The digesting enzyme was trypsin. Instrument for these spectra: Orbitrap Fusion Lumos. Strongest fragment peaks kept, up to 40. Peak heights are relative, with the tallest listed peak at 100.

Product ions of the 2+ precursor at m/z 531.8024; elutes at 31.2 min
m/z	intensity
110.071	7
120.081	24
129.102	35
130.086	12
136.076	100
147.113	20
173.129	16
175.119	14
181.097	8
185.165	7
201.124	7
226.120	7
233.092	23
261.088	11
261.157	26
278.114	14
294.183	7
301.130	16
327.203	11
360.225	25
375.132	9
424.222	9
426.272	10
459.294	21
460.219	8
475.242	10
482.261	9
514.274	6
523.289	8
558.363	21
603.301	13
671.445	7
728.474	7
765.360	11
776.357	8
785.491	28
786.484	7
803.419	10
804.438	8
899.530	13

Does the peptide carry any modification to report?
No, nothing to report.

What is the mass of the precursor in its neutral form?
The neutral mass is 1061.590 Da, from (m/z − 1.00728) × 2.

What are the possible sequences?
1) YNGGLVVVNK, 99%

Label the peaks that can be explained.
- y1-H2O, 129.102
- y1-NH3, 130.086
- imm. Y, 136.076
- y1, 147.113
- b2-NH3, 261.088
- y2, 261.157
- b2, 278.114
- internal GGLV, 327.203
- y3, 360.225
- b4-NH3, 375.132
- y4, 459.294
- parent-NH3²⁺, 523.289
- y5, 558.363
- y6, 671.445
- y7, 728.474
- y8, 785.491
- y9, 899.530

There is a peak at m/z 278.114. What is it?
The annotation at m/z 278.114 is b2, which stands for the first 2 residues (YN), charge 1+.

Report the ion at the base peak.
It is imm. Y at m/z 136.076: the immonium ion of tyrosine.

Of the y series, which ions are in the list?
y1, y2, y3, y4, y5, y6, y7, y8 and y9.